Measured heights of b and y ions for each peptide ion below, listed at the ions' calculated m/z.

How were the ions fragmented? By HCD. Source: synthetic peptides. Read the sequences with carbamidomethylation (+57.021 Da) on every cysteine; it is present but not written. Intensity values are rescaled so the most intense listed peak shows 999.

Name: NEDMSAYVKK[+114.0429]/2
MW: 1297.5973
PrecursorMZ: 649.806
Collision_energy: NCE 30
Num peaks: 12
244.093 779 b2
261.156 270 y1
359.120 789 b3
389.251 679 y2
488.319 320 y3
490.160 170 b4
592.784 130 y9 2+
651.382 500 y4
722.420 480 y5
809.452 999 y6
940.492 460 y7
1055.519 949 y8

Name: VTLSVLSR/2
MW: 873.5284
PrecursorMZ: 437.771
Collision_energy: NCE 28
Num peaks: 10
175.119 40 y1
201.123 310 b2
262.151 50 y2
337.713 20 y6 2+
375.235 160 y3
401.239 20 b4
474.303 200 y4
561.336 819 y5
674.420 999 y6
775.467 410 y7

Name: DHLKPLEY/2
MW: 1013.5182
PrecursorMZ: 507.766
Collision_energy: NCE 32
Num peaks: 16
182.081 470 y1
253.093 999 b2
296.166 30 b5 2+
311.124 60 y2
352.708 50 b6 2+
366.177 420 b3
417.229 120 b7 2+
424.208 20 y3
450.253 130 y7 2+
494.272 100 b4
521.261 310 y4
591.325 30 b5
649.356 130 y5
704.409 90 b6
762.440 120 y6
833.452 80 b7

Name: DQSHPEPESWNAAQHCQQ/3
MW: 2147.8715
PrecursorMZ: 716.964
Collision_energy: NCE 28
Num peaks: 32
147.076 779 y1
244.093 150 b2
275.135 80 y2
386.164 110 y6 2+
396.170 120 b7 2+
421.682 50 y7 2+
435.166 160 y3
460.691 90 b8 2+
468.184 450 b4
478.704 110 y8 2+
504.207 160 b9 2+
565.237 50 b5
571.743 50 y9 2+
572.225 579 y4
597.247 260 b10 2+
615.259 40 y10 2+
654.268 350 b11 2+
689.787 639 b12 2+
694.279 749 b6
700.283 300 y5
725.305 90 b13 2+
728.307 40 y12 2+
771.320 879 y6
842.357 669 y7
857.864 90 b15 2+
920.374 669 b8
937.879 160 b16 2+
956.400 629 y8
1001.908 370 b17 2+
1007.406 999 b9
1193.486 200 b10
1307.529 70 b11

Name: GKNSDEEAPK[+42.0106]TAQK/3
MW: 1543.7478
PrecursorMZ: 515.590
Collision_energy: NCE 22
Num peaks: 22
147.113 30 y1
186.124 40 b2
275.171 10 y2
316.138 10 b6 2+
346.208 20 y3
357.711 999 y6 2+
380.659 110 b7 2+
393.229 180 y7 2+
416.178 280 b8 2+
447.256 50 y4
464.704 10 b9 2+
502.226 20 b5
549.757 30 b10 2+
600.281 10 b11 2+
617.362 50 y5
631.268 40 b6
635.799 10 b12 2+
699.828 20 b13 2+
714.414 879 y6
760.311 230 b7
785.452 70 y7
831.348 290 b8

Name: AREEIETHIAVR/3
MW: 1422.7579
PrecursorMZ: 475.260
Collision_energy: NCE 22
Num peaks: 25
175.119 70 y1
228.146 10 b2
274.187 30 y2
298.187 370 y5 2+
345.224 430 y3
348.711 999 y6 2+
364.682 30 b6 2+
413.233 40 y7 2+
415.206 50 b7 2+
458.309 619 y4
469.775 120 y8 2+
483.736 779 b8 2+
486.231 140 b4
534.296 10 y9 2+
540.278 300 b9 2+
575.796 60 b10 2+
595.367 150 y5
598.817 30 y10 2+
599.315 100 b5
625.330 50 b11 2+
696.415 70 y6
728.357 440 b6
825.458 20 y7
829.405 180 b7
966.464 20 b8

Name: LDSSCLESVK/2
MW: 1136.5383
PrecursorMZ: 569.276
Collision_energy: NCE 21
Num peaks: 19
147.113 130 y1
229.118 999 b2
246.181 40 y2
316.150 150 b3
333.213 200 y3
368.189 10 y6 2+
403.182 40 b4
455.221 250 y8 2+
462.256 130 y4
512.734 50 y9 2+
563.213 30 b5
575.340 140 y5
676.297 30 b6
735.371 200 y6
805.340 40 b7
822.403 190 y7
909.435 899 y8
991.440 20 b9
1024.462 280 y9

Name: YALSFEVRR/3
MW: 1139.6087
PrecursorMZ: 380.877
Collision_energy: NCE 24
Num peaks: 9
175.119 40 y1
215.648 30 y3 2+
235.108 100 b2
353.703 40 y5 2+
397.219 250 y6 2+
430.288 10 y3
453.761 999 y7 2+
489.280 909 y8 2+
793.432 20 y6

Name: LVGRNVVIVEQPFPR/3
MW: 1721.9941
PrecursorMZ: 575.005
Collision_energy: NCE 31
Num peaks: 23
175.119 50 y1
213.160 100 b2
258.650 150 y4 2+
272.172 140 y2
320.200 90 b6 2+
369.735 140 b7 2+
419.240 50 y3
426.282 120 b4
475.811 20 b9 2+
516.293 999 y4
540.325 50 b5
639.394 340 b6
644.352 340 y5
738.462 699 b7
755.928 190 y13 2+
773.394 549 y6
805.462 40 y14 2+
851.546 639 b8
872.462 390 y7
950.615 210 b9
985.547 300 y8
1079.657 130 b10
1207.716 50 b11

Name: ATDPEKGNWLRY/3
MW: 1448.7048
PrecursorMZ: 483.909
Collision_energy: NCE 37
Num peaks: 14
173.092 200 b2
182.081 50 y1
338.182 170 y2
451.266 240 y3
468.756 330 y7 2+
533.277 80 y8 2+
581.804 539 y9 2+
637.346 210 y4
639.317 40 y10 2+
751.389 150 y5
808.410 999 y6
936.505 539 y7
1065.548 300 y8
1162.600 40 y9

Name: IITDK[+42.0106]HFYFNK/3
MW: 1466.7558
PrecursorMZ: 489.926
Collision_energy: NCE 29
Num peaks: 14
147.113 100 y1
227.175 150 b2
261.156 150 y2
408.224 90 y3
428.211 10 y6 2+
513.264 260 y7 2+
570.777 110 y8 2+
571.287 160 y4
621.301 999 y9 2+
677.843 310 y10 2+
718.356 130 y5
855.415 120 y6
1025.520 20 y7
1140.547 40 y8

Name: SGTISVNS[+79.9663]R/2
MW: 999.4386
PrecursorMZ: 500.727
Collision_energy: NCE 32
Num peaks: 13
145.061 90 b2
175.119 110 y1
246.108 529 b3
342.117 20 y2
359.193 60 b4
378.176 40 y6 2+
446.225 10 b5
456.160 70 y3
545.293 460 b6
555.229 160 y4
642.261 999 y5
755.345 200 y6
856.392 30 y7